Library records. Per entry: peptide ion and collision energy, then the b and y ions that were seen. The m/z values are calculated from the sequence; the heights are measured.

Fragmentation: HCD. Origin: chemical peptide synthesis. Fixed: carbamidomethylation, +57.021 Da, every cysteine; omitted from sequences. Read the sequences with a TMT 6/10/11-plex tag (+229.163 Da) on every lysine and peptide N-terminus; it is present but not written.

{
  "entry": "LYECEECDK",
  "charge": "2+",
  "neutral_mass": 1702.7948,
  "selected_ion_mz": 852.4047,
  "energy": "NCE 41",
  "ions": [[343.25,100,"b1"],[376.28,95,"y1"],[491.30,16,"y2"],[506.32,42,"b2"],[635.36,40,"b3"],[651.33,25,"y3"],[780.38,12,"y4"],[795.39,16,"b4"],[909.42,7,"y5"],[924.43,15,"b5"],[1053.48,10,"b6"],[1069.45,8,"y6"],[1198.49,4,"y7"],[1328.53,10,"b8"],[1361.56,8,"y8"]]
}

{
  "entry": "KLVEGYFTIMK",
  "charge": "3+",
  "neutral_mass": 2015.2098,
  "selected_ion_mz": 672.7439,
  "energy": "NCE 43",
  "ions": [[294.22,42,"b1++"],[350.76,55,"b2++"],[376.28,99,"y1"],[400.29,48,"b3++"],[464.82,60,"b4++"],[493.33,92,"b5++"],[507.32,100,"y2"],[574.86,67,"b6++"],[587.43,29,"b1"],[620.40,39,"y3"],[648.39,29,"b7++"],[698.92,16,"b8++"],[700.51,16,"b2"],[721.45,39,"y4"],[799.58,11,"b3"],[868.52,17,"y5"],[928.62,12,"b4"],[985.64,12,"b5"],[1031.58,3,"y6"],[1088.60,6,"y7"],[1148.71,8,"b6"],[1217.64,2,"y8"],[1295.78,3,"b7"],[1396.82,2,"b8"]]
}

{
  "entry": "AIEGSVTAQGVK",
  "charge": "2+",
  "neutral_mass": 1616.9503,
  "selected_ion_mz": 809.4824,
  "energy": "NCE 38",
  "ions": [[301.21,100,"b1"],[376.28,64,"y1"],[414.29,63,"b2"],[475.34,18,"y2"],[532.37,45,"y3"],[543.33,42,"b3"],[600.36,13,"b4"],[659.38,11,"y11++"],[660.42,25,"y4"],[687.39,31,"b5"],[731.46,19,"y5"],[786.46,21,"b6"],[832.51,22,"y6"],[887.50,22,"b7"],[931.58,8,"y7"],[958.54,11,"b8"],[1018.61,6,"y8"],[1075.63,17,"y9"],[1086.60,14,"b9"],[1143.62,12,"b10"],[1204.67,13,"y10"],[1242.69,7,"b11"],[1317.76,8,"y11"]]
}

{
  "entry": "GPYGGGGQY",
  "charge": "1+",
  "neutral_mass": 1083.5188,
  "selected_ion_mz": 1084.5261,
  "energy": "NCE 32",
  "ions": [[287.19,78,"b1"],[310.14,2,"y2"],[367.16,2,"y3"],[384.24,16,"b2"],[481.20,2,"y5"],[538.23,10,"y6"],[547.31,98,"b3"],[604.33,80,"b4"],[661.35,63,"b5"],[701.29,6,"y7"],[718.37,58,"b6"],[775.39,63,"b7"],[798.34,65,"y8"],[903.45,100,"b8"]]
}

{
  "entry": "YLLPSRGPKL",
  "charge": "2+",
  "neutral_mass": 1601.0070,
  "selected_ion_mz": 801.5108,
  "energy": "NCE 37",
  "ions": [[393.23,80,"b1"],[400.27,6,"y5++"],[492.31,19,"y7++"],[506.32,100,"b2"],[548.86,9,"y8++"],[586.41,14,"y3"],[619.40,79,"b3"],[643.43,37,"y4"],[735.96,28,"b9++"],[799.54,6,"y5"],[959.59,14,"b6"],[983.62,89,"y7"],[1096.70,34,"y8"],[1209.79,38,"y9"]]
}

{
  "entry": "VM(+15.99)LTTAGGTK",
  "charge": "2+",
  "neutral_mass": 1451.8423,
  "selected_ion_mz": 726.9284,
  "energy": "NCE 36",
  "ions": [[329.24,100,"b1"],[376.28,58,"y1"],[476.27,35,"b2"],[477.32,10,"y2"],[534.34,29,"y3"],[589.36,15,"b3"],[591.37,81,"y4"],[662.40,62,"y5"],[690.41,15,"b4"],[763.45,75,"y6"],[791.45,8,"b5"],[862.49,6,"b6"],[864.50,65,"y7"],[919.51,6,"b7"],[976.53,4,"b8"],[977.58,42,"y8"],[1077.58,6,"b9"],[1124.62,13,"y9"]]
}

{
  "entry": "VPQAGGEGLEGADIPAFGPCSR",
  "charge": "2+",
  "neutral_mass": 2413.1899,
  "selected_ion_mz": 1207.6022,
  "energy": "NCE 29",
  "ions": [[329.24,100,"b1"],[554.35,10,"b3"],[576.26,20,"y5"],[625.39,10,"b4"],[868.47,10,"b7"],[891.41,60,"y8"],[1004.50,90,"y9"],[1043.49,60,"y21++"],[1167.62,10,"b10"],[1247.58,20,"y12"],[1376.63,10,"y13"],[1410.71,50,"b13"],[1523.79,20,"b14"],[1546.73,20,"y15"],[1789.82,10,"y18"]]
}

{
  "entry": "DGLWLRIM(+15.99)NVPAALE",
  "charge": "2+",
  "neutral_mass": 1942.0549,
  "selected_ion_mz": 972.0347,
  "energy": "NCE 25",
  "ions": [[148.06,2,"y1"],[261.14,3,"y2"],[332.18,2,"y3"],[345.20,31,"b1"],[402.22,2,"b2"],[500.27,63,"y5"],[515.30,10,"b3"],[599.34,4,"y6"],[615.85,1,"b8++"],[672.87,3,"b9++"],[701.38,5,"b4"],[713.38,3,"y7"],[722.40,40,"b10++"],[770.93,3,"b11++"],[771.43,4,"y13++"],[806.45,29,"b12++"],[814.47,5,"b5"],[841.97,69,"b13++"],[898.51,100,"b14++"],[1083.65,3,"b7"],[1129.60,2,"y10"],[1230.69,1,"b8"],[1242.69,2,"y11"],[1428.77,2,"y12"],[1443.80,15,"b10"],[1598.87,3,"y14"]]
}

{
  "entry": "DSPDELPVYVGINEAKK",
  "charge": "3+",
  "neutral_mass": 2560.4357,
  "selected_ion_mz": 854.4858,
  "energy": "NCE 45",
  "ions": [[345.20,35,"b1"],[376.28,18,"y1"],[402.79,3,"y3++"],[432.23,27,"b2"],[524.33,2,"y5++"],[529.28,1,"b3"],[609.38,2,"y7++"],[644.31,74,"b4"],[658.92,2,"y8++"],[733.53,8,"y2"],[740.45,1,"y9++"],[773.35,100,"b5"],[804.57,9,"y3"],[886.44,56,"b6"],[933.61,4,"y4"],[983.49,7,"b7"],[1047.66,8,"y5"],[1082.56,9,"b8"],[1160.74,3,"y6"],[1217.76,7,"y7"],[1245.62,3,"b9"],[1316.83,2,"y8"],[1479.89,1,"y9"]]
}

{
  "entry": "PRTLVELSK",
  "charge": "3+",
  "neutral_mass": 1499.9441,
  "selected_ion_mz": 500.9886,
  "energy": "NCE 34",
  "ions": [[232.16,4,"y2++"],[242.17,6,"b2++"],[288.70,3,"y3++"],[292.69,6,"b3++"],[327.22,1,"b1"],[349.23,11,"b4++"],[376.28,18,"y1"],[398.77,16,"b5++"],[463.31,100,"y2"],[519.83,22,"b7++"],[563.35,6,"b8++"],[576.39,29,"y3"],[697.46,3,"b4"],[705.43,16,"y4"],[796.52,3,"b5"],[804.50,3,"y5"],[917.59,2,"y6"],[925.57,7,"b6"],[1018.63,1,"y7"],[1038.65,1,"b7"]]
}

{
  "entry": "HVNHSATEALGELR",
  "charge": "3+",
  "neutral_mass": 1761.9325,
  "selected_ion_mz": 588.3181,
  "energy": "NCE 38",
  "ions": [[175.12,46,"y1"],[288.20,56,"y2"],[290.67,11,"b3++"],[359.20,54,"b4++"],[367.23,58,"b1"],[402.72,57,"b5++"],[438.24,19,"b6++"],[466.30,39,"b2"],[474.27,24,"y4"],[480.26,12,"y9++"],[488.76,13,"b7++"],[553.28,17,"b8++"],[580.34,100,"b3"],[587.35,22,"y5"],[588.80,44,"b9++"],[592.31,4,"y11++"],[645.34,5,"b10++"],[658.39,47,"y6"],[717.40,14,"b4"],[787.43,24,"y7"],[804.43,6,"b5"],[875.47,5,"b6"],[888.48,45,"y8"],[959.52,48,"y9"],[1046.55,30,"y10"]]
}

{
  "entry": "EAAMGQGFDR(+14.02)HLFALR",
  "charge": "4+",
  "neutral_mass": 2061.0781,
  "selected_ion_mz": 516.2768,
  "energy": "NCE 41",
  "ions": [[175.12,26,"y1"],[288.20,3,"y2"],[359.21,21,"b1"],[378.73,5,"y6++"],[430.25,62,"b2"],[463.79,14,"y7++"],[501.29,100,"b3"],[506.31,19,"y4"],[521.30,4,"y8++"],[594.84,4,"y9++"],[619.39,12,"y5"],[623.35,21,"y10++"],[632.33,14,"b4"],[687.38,4,"y11++"],[689.35,9,"b5"],[715.89,14,"y12++"],[756.45,12,"y6"]]
}